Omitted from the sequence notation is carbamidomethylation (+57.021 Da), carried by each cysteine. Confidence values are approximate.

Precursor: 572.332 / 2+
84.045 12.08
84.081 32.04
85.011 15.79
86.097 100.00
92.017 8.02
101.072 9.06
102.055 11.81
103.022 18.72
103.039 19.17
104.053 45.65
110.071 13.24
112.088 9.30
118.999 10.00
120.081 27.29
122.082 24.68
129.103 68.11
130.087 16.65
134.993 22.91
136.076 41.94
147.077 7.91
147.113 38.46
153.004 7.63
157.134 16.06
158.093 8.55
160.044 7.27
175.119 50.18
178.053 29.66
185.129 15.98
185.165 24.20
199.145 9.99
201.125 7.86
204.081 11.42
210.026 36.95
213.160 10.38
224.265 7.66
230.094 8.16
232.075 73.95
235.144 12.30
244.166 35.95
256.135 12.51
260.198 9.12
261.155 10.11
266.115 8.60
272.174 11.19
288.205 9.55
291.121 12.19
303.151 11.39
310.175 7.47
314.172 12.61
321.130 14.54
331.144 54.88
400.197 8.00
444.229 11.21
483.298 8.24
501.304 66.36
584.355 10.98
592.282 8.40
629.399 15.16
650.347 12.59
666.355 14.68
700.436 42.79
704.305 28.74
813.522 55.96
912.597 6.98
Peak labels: y1 +K 147.113, y5 501.304, y6 +K 629.399, y7 +A 700.436, y8 +L 813.522, y9 +V 912.597, b2 +[+43.0058]-GM 232.075, b3 +V 331.144, b4 +L 444.229, y1-H2O 129.103, y1-NH3 130.087, y5-H2O 483.298, a2 204.081, a3 303.151, int(LA-CO) 157.134, int(LA) 185.129, int(VL-CO) 185.165, int(TV) 201.125, int(VL) 213.160, K-NH3 immonium 84.081, L/I immonium 86.097, M immonium 104.053
Top hit: [+43.0058]-GMVLAKPGTVK
Estimated probability: 0.85
Other contenders: another sequence or form (0.15)
PTMs: carbamylation on the N-terminus
Molecular formula: C50H90N14O14S
Monoisotopic mass: 1142.6482 Da
Matched intensity: 53%
Backbone bonds with an ion: 6 of 10
From protein: Elongation factor Tu, mitochondrial (TUF1, P02992)
Protein positions: 329-339
Order not fixed by the main ion series: G1-M2, P7-V10

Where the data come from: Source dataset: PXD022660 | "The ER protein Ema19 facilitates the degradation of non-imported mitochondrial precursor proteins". Species in the dataset: Chlamydomonas reinhardtii and Saccharomyces cerevisiae. Conditions of this sample: material: cell lysate; medium: full medium with 2% glucose; extract: GFP-Trap co-immunoprecipitation, on-bead tryptic digest. Digested with trypsin. Measured on Q Exactive HF. Fragment peaks have been charge-reduced to 1+ wherever their charge could be determined.